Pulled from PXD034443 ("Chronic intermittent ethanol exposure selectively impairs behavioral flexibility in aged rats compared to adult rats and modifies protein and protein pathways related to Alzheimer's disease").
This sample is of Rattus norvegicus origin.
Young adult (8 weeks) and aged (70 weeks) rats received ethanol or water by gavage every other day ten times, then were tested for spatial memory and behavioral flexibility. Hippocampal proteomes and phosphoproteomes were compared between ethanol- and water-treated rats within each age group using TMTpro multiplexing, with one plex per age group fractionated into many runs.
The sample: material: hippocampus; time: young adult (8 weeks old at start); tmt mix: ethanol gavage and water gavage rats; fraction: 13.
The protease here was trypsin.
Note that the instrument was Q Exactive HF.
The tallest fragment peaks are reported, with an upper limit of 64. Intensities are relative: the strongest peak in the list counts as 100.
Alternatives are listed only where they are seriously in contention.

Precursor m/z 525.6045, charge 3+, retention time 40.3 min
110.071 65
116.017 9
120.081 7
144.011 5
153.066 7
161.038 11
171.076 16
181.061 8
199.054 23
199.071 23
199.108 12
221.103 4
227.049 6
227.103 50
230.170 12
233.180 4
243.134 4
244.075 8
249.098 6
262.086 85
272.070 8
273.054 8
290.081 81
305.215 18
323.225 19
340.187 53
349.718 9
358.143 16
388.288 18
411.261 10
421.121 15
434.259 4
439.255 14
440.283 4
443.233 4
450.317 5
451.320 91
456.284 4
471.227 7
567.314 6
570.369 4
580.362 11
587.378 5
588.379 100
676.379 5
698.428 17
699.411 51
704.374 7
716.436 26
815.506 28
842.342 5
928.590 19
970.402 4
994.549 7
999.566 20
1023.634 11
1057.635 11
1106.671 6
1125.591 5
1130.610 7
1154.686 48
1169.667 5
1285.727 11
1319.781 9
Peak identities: 451.320 y1 | 588.379 y2 | 716.436 y3 | 815.506 y4 | 928.590 y5 | 1057.635 y6 | 1154.686 y7 | 1285.727 y8 | 290.081 b2 | 421.121 b3 | 570.369 y2-H2O | 698.428 y3-H2O | 699.411 y3-NH3 | 456.284 y5-NH3^2 | 272.070 b2-H2O | 970.402 b8-NH3 | 262.086 a2 | 199.108 int PE-CO | 227.103 int PE | 243.134 int EL | 340.187 int PEL | 358.143 int EMP | 439.255 int PELV | 471.227 int MPEL | 567.314 int PELVQ | 704.374 int PELVQH | 110.071 imm H | 305.215 whole tag
Suggested sequence: C[Carbamidomethyl]EMPELVQHK[TMTpro] (high)
Molecular formula: C61[13C]7H112N16[15N]2O20S2
Monoisotopic mass: 1573.7917 Da
Explained intensity: 72%
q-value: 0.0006
From protein: Cytoskeleton-associated protein 5 (Ckap5, A0A8I6ALB1)
Protein's organism: Rattus norvegicus
Measured neutral mass: 1573.792 Da
Stretches of unproven order: C1-E2